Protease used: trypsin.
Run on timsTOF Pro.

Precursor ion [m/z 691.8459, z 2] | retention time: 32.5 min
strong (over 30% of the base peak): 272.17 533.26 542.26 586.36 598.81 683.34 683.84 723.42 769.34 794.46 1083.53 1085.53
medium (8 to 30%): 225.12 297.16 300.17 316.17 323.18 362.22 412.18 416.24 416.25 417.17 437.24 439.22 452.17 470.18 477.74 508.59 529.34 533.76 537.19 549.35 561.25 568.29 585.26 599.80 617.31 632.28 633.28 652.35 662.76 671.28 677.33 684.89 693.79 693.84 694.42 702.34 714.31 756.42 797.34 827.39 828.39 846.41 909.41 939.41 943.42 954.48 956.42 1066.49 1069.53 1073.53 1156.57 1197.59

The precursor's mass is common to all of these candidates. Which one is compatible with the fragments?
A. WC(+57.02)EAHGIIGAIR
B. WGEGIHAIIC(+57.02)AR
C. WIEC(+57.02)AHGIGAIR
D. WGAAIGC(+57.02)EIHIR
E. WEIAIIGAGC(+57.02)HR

C = WIEC(+57.02)AHGIGAIR.

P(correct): 0.99
What each peak is:
723.42,y7
586.36,y6
794.46,y8
272.17,a2
683.84,p-NH3 2+ isotope
598.81,y11 2+
683.34,p-NH3 2+
542.26,y10 2+
1083.53,y10
533.26,y10-H2O 2+
769.34,a6
797.34,b6
362.22,y7 2+
954.48,y9
300.17,b2
477.74,y9 2+
416.25,y4
533.76,y10-NH3 2+
529.34,y5
1066.49,y10-NH3